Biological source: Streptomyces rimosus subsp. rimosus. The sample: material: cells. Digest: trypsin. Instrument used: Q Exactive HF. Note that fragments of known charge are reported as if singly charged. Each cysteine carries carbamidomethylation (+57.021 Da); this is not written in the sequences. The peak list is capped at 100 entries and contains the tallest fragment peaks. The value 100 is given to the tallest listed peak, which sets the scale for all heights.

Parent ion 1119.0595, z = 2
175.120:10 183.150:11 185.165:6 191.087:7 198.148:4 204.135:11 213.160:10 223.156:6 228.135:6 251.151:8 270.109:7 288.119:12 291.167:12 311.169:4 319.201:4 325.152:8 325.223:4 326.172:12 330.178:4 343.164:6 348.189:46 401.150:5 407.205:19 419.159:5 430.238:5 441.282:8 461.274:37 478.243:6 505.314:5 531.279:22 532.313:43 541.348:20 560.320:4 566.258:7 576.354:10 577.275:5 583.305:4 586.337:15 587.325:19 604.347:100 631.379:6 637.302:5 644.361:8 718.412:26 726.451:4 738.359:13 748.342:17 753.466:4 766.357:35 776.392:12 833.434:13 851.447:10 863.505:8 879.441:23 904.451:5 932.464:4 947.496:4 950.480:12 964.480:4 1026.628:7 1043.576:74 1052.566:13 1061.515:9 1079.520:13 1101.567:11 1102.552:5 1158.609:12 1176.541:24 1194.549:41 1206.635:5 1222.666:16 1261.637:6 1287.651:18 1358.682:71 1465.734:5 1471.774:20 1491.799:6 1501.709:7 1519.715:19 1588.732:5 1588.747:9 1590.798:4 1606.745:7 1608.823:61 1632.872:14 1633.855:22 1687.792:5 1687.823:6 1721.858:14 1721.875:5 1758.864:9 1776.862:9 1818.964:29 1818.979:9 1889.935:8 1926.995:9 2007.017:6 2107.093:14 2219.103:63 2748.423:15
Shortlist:
* ETGMPIHIAEDPLDSVALGSGK - 99%
PTMs: none
Precursor error: -0.0 ppm
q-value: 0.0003
Organism: Streptomyces rimosus
Neutral mass: 2236.104 Da
Stretches of unproven order: E1-T2, P5-I6, P12-L13, G21-K22
Assignments:
* 204.14 = y2 +GK
* 291.17 = y3 +S
* 348.19 = y4 +G
* 461.27 = y5 +L
* 532.31 = y6 +A
* 631.38 = y7 +V
* 718.41 = y8 +S
* 833.43 = y9 +D
* 1043.58 = y11 +PL
* 1158.61 = y12 +D
* 1287.65 = y13 +E
* 1358.68 = y14 +A
* 1471.77 = y15 +I
* 1608.82 = y16 +H
* 1818.96 = y18 +PI
* 2007.02 = y20 +GM
* 288.12 = b3 +ETG
* 419.16 = b4 +M
* 766.36 = b7 +PIH
* 879.44 = b8 +I
* 950.48 = b9 +A
* 1079.52 = b10 +E
* 1194.55 = b11 +D
* 1519.72 = b14 +PLD
* 1606.75 = b15 +S
* 1776.86 = b17 +VA
* 1889.94 = b18 +L
* 330.18 = y4-H2O
* 270.11 = b3-H2O
* 401.15 = b4-H2O
* 748.34 = b7-H2O
* 932.46 = b9-H2O
* 1061.52 = b10-H2O
* 1176.54 = b11-H2O
* 637.30 = b12-H2O^2+
* 1501.71 = b14-H2O
* 1588.73 = b15-H2O
* 1687.79 = b16-H2O
* 738.36 = a7
* 851.45 = a8
* 223.16 = int(IH-CO)
* 251.15 = int(IH)
* 326.17 = int(DPL)